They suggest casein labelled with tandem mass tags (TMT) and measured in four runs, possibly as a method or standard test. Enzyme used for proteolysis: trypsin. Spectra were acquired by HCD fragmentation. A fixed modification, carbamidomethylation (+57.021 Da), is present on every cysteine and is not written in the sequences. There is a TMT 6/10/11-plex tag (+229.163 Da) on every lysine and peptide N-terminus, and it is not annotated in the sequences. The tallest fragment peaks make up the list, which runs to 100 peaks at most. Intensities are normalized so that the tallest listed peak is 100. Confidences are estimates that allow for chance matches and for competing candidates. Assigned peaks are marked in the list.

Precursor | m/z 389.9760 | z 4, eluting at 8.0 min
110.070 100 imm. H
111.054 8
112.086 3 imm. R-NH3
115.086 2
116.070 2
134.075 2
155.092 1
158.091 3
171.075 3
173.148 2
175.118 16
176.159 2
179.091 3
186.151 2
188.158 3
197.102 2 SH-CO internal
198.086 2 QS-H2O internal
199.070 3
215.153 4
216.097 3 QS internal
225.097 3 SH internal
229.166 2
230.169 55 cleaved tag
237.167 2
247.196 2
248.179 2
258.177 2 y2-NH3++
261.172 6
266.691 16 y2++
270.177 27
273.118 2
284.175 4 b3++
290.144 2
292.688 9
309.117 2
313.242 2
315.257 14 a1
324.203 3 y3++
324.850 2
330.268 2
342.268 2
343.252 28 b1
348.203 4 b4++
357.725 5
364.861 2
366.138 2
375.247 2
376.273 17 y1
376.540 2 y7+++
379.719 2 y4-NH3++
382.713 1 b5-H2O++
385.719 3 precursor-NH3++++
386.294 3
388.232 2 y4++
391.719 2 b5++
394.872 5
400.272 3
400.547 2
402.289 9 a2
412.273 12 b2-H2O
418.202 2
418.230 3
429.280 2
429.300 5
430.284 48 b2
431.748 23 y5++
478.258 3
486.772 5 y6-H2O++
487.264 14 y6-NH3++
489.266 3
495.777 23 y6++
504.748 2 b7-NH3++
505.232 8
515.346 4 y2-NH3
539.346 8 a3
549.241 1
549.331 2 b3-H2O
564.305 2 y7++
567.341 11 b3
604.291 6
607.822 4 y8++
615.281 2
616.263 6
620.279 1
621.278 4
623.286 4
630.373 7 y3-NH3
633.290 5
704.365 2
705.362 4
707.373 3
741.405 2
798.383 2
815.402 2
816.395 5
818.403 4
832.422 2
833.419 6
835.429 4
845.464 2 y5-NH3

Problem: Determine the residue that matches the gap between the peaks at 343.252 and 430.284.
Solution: Gap 87.032: serine (S), residue mass 87.032.

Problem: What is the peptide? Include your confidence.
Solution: ISHQSQDRK
P(correct): 99%
Not ruled out: none

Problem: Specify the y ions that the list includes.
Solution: y1, y2, y3, y4, y5, y6, y7 and y8.

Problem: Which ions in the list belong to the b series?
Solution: b1, b2, b3, b4 and b5.

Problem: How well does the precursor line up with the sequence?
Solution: Theoretical m/z 389.9782; mass error -5.6 ppm.